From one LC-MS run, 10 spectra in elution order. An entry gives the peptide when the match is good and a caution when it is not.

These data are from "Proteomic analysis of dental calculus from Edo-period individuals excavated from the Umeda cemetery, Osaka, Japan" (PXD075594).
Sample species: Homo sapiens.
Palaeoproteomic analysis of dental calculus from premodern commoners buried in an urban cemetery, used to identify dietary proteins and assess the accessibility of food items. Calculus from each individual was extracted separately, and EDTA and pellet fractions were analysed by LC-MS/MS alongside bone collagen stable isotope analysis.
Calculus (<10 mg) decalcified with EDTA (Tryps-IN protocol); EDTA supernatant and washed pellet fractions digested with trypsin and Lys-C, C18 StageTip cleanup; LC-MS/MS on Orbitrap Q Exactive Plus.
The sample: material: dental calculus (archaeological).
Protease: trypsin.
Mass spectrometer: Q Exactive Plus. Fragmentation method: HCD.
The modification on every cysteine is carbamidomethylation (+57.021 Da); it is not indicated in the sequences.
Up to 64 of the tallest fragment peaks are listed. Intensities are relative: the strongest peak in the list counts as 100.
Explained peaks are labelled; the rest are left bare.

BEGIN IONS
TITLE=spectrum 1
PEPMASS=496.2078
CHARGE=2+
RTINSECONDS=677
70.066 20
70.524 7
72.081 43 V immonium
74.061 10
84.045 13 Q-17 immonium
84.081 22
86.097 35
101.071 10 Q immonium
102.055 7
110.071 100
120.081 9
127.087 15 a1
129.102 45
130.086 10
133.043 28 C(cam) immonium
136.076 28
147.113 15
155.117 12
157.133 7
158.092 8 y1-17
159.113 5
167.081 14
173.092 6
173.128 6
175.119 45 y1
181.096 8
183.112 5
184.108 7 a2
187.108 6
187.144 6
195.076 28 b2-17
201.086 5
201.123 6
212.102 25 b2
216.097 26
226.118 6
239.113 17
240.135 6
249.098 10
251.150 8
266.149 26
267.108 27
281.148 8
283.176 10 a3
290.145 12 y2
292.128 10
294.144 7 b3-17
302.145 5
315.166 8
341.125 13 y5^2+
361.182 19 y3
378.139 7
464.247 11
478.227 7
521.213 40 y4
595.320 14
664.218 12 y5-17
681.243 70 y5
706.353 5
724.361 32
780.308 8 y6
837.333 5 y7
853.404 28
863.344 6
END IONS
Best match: (+26.02)-QGVCCADR
Estimated confidence: very likely
Theoretical neutral mass: 990.4011 Da | Cleavages seen: 7 of 7 | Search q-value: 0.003 | Order not fixed by the main ion series: none

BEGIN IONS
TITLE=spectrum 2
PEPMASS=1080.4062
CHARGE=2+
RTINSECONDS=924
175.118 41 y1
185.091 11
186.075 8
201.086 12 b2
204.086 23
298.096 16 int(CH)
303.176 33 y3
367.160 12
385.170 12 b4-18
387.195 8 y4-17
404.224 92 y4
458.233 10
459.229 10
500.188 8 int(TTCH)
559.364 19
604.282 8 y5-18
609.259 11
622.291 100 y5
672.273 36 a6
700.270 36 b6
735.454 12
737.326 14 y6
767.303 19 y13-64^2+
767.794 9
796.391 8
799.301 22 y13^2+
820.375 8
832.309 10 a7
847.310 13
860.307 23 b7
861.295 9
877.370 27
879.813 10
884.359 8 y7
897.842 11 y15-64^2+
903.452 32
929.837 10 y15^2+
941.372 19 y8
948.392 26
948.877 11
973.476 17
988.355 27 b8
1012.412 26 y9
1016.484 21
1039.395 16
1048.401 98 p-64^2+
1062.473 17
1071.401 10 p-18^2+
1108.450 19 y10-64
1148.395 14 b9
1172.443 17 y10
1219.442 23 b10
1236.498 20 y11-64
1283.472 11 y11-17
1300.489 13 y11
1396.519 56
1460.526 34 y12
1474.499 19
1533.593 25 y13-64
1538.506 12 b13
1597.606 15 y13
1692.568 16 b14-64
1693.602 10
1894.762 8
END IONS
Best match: AETTCHCQCAGM(+15.99)DW(+31.99)TGAR
Estimated confidence: very likely
Chemical formula: C82H126N28O33S4 | Theoretical neutral mass: 2158.7925 Da | Cleavages seen: 14 of 17 | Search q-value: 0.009 | Order not fixed by the main ion series: A1-E2, T4-C5, G16-A17

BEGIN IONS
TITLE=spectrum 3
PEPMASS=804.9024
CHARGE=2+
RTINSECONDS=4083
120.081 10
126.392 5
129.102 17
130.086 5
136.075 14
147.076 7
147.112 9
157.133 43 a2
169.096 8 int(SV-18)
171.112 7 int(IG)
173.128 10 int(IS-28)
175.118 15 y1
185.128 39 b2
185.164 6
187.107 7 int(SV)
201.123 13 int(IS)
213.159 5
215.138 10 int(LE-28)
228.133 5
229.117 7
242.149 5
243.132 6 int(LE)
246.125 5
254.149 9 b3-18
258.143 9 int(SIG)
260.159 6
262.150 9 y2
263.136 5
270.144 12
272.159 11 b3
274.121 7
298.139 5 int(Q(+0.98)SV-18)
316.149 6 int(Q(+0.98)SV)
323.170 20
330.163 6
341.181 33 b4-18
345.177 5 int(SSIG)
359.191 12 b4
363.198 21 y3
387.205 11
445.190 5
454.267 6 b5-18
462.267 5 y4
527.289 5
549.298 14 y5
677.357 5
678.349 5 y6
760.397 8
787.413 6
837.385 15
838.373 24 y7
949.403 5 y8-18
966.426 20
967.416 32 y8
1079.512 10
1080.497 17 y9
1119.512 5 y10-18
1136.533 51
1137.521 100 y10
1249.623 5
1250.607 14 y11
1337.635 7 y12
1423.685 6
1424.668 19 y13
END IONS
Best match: AISSIGLECQ(+0.98)SVTSR
Estimated confidence: very likely
Chemical formula: C65H113N19O26S | Theoretical neutral mass: 1607.7825 Da | Cleavages seen: 13 of 14 | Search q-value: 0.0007 | Order not fixed by the main ion series: A1-I2

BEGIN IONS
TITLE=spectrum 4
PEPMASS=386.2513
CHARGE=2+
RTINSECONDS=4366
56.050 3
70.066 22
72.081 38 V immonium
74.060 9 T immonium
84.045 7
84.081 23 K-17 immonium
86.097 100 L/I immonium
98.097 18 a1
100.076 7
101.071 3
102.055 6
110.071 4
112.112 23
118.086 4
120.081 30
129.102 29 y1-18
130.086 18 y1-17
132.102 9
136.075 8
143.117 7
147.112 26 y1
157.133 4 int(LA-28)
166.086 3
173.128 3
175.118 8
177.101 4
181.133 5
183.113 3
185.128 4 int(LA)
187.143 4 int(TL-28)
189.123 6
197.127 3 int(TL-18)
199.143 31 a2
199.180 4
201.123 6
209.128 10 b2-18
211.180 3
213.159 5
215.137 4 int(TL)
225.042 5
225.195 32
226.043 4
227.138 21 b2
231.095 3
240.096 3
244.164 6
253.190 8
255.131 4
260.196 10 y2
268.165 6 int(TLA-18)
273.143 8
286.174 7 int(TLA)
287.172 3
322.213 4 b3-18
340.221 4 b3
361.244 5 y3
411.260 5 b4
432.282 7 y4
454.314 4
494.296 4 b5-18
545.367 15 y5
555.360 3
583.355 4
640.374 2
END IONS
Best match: (+26.02)-VTLATLK
Estimated confidence: very likely
Theoretical neutral mass: 770.4902 Da | Cleavages seen: 5 of 6 | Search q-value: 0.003 | Order not fixed by the main ion series: V1-T2

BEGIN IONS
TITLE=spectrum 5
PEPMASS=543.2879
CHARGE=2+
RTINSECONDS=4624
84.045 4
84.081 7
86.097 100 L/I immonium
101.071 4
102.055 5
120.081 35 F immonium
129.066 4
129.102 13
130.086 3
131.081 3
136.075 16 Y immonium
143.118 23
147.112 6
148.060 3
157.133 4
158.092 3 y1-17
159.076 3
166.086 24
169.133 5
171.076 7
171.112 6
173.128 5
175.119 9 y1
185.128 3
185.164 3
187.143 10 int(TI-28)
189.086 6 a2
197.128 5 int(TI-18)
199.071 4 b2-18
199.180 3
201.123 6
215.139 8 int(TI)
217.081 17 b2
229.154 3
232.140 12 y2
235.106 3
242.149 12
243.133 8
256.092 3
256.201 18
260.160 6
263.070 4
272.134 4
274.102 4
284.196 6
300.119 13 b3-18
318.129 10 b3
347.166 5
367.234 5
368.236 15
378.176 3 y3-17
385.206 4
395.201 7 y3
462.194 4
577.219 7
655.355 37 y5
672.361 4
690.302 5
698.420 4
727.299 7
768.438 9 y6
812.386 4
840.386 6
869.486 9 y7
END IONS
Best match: TN(+0.98)TILFYGR
Estimated confidence: near certain
Chemical formula: C50H76N12O15 | Theoretical neutral mass: 1084.5553 Da | Cleavages seen: 6 of 8 | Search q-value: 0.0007 | Order not fixed by the main ion series: T1-N2, L5-F6

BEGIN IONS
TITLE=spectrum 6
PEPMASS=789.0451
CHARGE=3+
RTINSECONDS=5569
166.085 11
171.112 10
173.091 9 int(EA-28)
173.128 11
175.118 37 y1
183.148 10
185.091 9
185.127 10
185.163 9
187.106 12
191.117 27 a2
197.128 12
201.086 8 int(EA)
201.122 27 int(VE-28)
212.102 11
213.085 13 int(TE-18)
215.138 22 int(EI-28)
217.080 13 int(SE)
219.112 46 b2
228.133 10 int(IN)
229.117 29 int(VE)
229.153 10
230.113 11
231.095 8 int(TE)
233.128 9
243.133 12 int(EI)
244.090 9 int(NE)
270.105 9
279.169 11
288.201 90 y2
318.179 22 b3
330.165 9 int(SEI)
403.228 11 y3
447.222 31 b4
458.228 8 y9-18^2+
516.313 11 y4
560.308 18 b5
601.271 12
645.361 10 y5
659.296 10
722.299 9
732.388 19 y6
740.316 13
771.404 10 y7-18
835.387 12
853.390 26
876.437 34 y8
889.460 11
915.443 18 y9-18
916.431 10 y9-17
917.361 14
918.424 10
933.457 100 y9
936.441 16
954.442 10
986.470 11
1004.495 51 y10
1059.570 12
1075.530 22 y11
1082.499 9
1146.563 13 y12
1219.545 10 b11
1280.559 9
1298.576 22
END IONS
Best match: AFVEINEQ(+0.98)GTEAAAGSGSEIDIR
Estimated confidence: toss-up
Also possible: AFVEIN(+0.98)EQGTEAAAGSGSEIDIR, toss-up
These differ only in where the modification sits.

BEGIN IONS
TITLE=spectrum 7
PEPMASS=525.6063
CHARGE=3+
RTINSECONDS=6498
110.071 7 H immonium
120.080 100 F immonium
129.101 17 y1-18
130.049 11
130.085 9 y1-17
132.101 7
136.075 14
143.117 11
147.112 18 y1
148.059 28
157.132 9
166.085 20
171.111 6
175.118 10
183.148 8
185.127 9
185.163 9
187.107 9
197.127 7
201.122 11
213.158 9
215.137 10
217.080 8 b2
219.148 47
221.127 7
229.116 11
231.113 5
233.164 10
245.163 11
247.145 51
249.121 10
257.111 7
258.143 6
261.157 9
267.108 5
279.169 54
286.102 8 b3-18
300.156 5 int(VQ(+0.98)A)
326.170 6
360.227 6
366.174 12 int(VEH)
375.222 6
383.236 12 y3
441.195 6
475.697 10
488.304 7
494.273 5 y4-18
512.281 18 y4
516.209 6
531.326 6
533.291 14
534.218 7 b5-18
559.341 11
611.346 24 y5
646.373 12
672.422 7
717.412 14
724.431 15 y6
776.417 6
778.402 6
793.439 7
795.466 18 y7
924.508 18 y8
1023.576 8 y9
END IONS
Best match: TN(+0.98)STFVQ(+0.98)ALVEHVK
Estimated confidence: near certain
Chemical formula: C70H111N17O24 | Theoretical neutral mass: 1573.7988 Da | Cleavages seen: 9 of 13 | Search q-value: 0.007 | Order not fixed by the main ion series: T1-N2, S3-F5, H12-V13

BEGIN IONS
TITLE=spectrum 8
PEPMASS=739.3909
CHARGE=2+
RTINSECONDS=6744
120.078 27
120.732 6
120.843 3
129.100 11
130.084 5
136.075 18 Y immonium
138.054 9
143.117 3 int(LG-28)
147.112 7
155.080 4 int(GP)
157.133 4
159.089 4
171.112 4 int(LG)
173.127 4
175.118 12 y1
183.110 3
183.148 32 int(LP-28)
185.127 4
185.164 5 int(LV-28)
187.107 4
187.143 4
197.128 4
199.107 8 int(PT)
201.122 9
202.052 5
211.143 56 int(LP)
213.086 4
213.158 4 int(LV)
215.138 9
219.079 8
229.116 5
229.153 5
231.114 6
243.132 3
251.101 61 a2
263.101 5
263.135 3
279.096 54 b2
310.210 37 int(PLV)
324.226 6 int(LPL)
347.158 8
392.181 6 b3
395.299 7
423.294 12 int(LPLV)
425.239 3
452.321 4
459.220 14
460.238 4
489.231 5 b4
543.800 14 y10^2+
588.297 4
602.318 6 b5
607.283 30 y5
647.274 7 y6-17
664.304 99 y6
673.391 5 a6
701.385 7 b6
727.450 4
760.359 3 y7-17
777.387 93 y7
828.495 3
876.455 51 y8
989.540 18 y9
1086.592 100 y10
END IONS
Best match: DYLPLVLGPTAM(+31.99)R
Estimated confidence: very likely
Chemical formula: C66H108N16O20S | Theoretical neutral mass: 1476.7647 Da | Cleavages seen: 8 of 12 | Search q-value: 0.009 | Order not fixed by the main ion series: D1-Y2, P9-M12

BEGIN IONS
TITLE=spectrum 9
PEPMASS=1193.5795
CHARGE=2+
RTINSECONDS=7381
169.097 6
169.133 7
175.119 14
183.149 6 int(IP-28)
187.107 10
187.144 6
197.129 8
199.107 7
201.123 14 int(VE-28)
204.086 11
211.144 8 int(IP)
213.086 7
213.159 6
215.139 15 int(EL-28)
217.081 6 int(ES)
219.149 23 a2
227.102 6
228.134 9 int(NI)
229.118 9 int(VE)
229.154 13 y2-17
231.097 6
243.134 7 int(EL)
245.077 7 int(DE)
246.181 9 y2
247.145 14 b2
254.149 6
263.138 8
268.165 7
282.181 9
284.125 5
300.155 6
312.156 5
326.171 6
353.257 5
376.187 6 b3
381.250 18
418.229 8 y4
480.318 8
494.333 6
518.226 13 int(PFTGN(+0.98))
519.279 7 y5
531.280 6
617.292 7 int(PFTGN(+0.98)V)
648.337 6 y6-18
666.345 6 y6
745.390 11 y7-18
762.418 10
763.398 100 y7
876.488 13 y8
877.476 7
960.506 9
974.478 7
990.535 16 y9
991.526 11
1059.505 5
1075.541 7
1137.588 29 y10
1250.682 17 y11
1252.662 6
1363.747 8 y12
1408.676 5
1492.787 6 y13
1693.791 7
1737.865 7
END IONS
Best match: FVESDADEELLFNIPFTGN(+0.98)VK as its M+1 isotope
Estimated confidence: very likely
Chemical formula: C109H161N23O37 | Theoretical neutral mass: 2384.1424 Da | Cleavages seen: 13 of 20 | Order not fixed by the main ion series: F1-V2, S4-E8, G18-N19, V20-K21

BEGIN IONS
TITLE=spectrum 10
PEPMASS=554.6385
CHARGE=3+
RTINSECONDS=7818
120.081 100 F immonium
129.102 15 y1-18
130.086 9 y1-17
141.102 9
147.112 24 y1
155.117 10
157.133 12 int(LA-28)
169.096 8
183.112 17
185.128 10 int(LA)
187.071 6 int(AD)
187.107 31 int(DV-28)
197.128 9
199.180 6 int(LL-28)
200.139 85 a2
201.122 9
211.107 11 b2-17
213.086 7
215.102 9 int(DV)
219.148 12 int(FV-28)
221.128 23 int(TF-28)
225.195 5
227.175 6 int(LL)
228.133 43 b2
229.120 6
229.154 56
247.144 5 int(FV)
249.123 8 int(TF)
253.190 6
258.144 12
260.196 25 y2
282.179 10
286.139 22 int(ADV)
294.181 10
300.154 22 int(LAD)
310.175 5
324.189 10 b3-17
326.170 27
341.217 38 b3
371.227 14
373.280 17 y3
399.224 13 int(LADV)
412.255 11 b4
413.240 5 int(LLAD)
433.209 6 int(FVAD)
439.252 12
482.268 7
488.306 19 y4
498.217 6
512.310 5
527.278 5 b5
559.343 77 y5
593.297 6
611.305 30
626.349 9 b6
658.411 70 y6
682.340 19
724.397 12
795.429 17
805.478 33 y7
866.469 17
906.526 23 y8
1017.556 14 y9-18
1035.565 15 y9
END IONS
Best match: NLLADVETFVADILK as its M+1 isotope
Estimated confidence: likely